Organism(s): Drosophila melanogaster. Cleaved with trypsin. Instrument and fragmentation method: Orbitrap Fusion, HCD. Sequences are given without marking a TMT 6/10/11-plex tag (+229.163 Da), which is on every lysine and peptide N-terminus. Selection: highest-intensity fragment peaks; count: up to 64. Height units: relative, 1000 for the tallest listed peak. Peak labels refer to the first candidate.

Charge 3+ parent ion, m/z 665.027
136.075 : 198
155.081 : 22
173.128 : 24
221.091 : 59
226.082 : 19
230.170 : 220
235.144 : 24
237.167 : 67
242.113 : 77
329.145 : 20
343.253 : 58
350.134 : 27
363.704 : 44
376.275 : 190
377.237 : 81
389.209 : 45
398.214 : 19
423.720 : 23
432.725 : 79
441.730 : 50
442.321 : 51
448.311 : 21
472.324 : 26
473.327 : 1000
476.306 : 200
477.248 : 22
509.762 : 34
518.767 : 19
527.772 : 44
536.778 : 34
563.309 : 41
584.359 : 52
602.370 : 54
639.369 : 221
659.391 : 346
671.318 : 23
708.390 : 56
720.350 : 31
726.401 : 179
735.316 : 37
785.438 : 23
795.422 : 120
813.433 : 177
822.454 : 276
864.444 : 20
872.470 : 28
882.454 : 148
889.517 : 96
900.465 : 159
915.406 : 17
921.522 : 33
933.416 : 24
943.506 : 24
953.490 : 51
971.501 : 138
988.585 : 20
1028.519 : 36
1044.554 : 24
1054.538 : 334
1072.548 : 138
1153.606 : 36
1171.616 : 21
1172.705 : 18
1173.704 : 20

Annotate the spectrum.
* 376.275 = y1 +K
* 473.327 = y2 +P
* 237.167 = y2^2
* 602.370 = y3 +E
* 659.391 = y4 +G
* 822.454 = y5 +Y
* 921.522 = y6 +V
* 377.237 = b1 +F
* 476.306 = b2 +V
* 639.369 = b3 +Y
* 726.401 = b4 +S
* 813.433 = b5 +S
* 900.465 = b6 +S
* 971.501 = b7 +A
* 1072.548 = b8 +T
* 1171.616 = b9 +V
* 584.359 = y3-18
* 708.390 = b4-18
* 795.422 = b5-18
* 882.454 = b6-18
* 953.490 = b7-18
* 1054.538 = b8-18
* 1153.606 = b9-18
* 448.311 = a2
* 785.438 = a5
* 872.470 = a6
* 943.506 = a7
* 1044.554 = a8
* 221.091 = int. YG
* 350.134 = int. YGE
* 136.075 = imm Y
* 230.170 = whole tag

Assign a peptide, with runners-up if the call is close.
1) FVYSSSATVYGEPK, near certain

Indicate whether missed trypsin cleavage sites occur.
No missed cleavages.